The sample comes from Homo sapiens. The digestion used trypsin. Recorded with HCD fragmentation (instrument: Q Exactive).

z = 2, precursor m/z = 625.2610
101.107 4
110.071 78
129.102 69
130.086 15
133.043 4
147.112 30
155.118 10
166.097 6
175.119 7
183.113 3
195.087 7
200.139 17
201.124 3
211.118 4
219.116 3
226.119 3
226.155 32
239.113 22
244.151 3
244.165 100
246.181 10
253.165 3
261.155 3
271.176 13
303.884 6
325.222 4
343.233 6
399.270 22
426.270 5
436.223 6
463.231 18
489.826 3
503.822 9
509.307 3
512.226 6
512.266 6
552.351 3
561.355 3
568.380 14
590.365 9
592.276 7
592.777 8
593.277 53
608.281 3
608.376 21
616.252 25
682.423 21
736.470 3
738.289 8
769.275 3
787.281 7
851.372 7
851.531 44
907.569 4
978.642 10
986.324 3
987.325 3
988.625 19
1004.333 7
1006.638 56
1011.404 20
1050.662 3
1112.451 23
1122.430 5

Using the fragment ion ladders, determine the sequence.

Charge 2+ and m/z 625.2610 put the neutral mass of the precursor at 1248.507 Da.

The y ions, taken from the C-terminus, build up from water plus a proton (19.018):
y1 147.112: +128.094 = K
y2 246.181: +99.069 = V
y4 463.231: +217.050 = a mass that would fit C(+57.02) + G
y6 738.289: +275.058 = a mass that would fit C(+57.02) + D
y7 851.372: +113.083 = L/I
y8 1011.404: +160.032 = C(+57.02)
y9 1112.451: +101.047 = T
Last y ion to MH+: 137.06 = H

b ions in order from the N-terminus, measured from a proton (1.007):
b2 239.113: +238.106 = a mass that would fit H + T
b4 512.226: +273.113 = a mass that would fit C(+57.02) + L/I, or S + W
b6 787.281: +275.055 = a mass that would fit C(+57.02) + D
b8 1004.333: +217.052 = a mass that would fit C(+57.02) + G
From the last b ion to the whole peptide (MH+ - H2O): 227.17 = a mass that would fit K + V

From these steps alone: HTC(cam)L[275.055][217.052]VK. Any L could be I.

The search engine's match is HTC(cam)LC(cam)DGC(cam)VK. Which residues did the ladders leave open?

275.055 = C(cam)D (calculated 275.058)
217.052 = GC(cam) (calculated 217.052)
The peptide's calculated mass is 1248.505 Da.

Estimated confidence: 99%
Labelled peaks:
- 147.112: y1
- 246.181: y2
- 463.231: y4
- 738.289: y6
- 851.372: y7
- 1011.404: y8
- 1112.451: y9
- 239.113: b2
- 512.226: b4
- 787.281: b6
- 1004.333: b8
- 129.102: y1-18
- 130.086: y1-17
- 769.275: b6-18
- 986.324: b8-18
- 211.118: a2
- 616.252: precursor-18^2
- 101.107: imm K
- 110.071: imm H
- 133.043: imm C(cam)
- 987.325: b8-18 isotope